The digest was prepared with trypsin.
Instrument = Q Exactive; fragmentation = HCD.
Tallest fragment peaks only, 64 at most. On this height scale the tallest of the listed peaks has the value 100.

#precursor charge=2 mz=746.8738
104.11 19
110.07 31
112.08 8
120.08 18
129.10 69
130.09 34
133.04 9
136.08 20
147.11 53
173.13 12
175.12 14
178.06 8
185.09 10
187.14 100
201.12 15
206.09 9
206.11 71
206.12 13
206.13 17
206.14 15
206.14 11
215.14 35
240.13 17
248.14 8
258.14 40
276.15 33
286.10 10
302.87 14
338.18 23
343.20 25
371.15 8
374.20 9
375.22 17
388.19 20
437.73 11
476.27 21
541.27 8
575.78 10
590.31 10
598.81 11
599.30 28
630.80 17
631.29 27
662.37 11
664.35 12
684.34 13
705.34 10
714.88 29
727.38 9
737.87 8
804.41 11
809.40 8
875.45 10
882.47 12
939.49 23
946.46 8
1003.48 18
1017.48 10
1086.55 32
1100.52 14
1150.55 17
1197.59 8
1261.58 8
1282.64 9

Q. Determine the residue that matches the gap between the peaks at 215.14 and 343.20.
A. The residue matching the gap of 128.06 is glutamine (Q), residue mass 128.06.

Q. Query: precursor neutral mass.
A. 1491.733 Da; that is (m/z − 1.00728) times 2.

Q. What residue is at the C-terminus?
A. Lysine (K)

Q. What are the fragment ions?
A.
y1 +K	147.11
y2 +E	276.15
y3 +V	375.22
y4 +T	476.27
y6 +SV	662.37
y7 +M(+15.99)	809.40
y8 +H	946.46
y9 +G	1003.48
y10 +F	1150.55
y10++	575.78
b2 +TL	215.14
b3 +Q	343.20
b6 +FGH	684.34
b9 +M(+15.99)SV	1017.48
y1-H2O	129.10
y1-NH3	130.09
y2-H2O	258.14
y8-CH4SO	882.47
y9-CH4SO	939.49
y10-CH4SO	1086.55
y11-NH3	1261.58
y11-H2O++	630.80
y11-NH3++	631.29
b10-H2O	1100.52
b12-CH4SO	1282.64
a2	187.14
precursor-CH4SO++	714.88
precursor-H2O++	737.87
int(VT-CO)	173.13
int(VT)	201.12
immonium H	110.07
immonium F	120.08

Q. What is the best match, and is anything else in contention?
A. TLQFGHM(+15.99)SVTVEK
Estimated confidence: 99%

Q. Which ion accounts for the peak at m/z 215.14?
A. m/z 215.14 is due to b2, that is, the first 2 residues (TL), charge 1+.